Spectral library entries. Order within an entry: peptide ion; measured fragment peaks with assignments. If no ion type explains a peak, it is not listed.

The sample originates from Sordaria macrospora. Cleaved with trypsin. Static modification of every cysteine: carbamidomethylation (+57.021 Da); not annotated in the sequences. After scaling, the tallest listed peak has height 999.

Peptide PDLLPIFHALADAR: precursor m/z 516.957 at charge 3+
110.070  287 [imm H], 120.081  187 [imm F], 175.118  54 [y1], 183.149  202 [int(LP-CO)], 185.092  196 [a2], 199.181  37 [int(LL-CO)], 201.124  85 [int(DL-CO)], 209.103  21 [int(HA)], 211.143  152 [int(LP)], 213.086  555 [b2]
227.175  33 [int(LL)], 229.117  138 [int(DL)], 246.156  999 [y2], 257.141  32 [int(FH-CO)], 285.134  45 [int(FH)], 298.178  22 [a3], 326.170  465 [b3], 358.213  57 [int(PIF)], 411.262  38 [a4], 432.220  34 [y4]
439.252  77 [b4], 495.274  28 [int(PIFH)], 536.306  26 [b5], 545.307  186 [y5], 566.303  36 [int(PIFHA)], 616.341  402 [y6], 753.402  259 [y7], 900.461  124 [y8], 1110.594  101 [y10]
Confidence: confident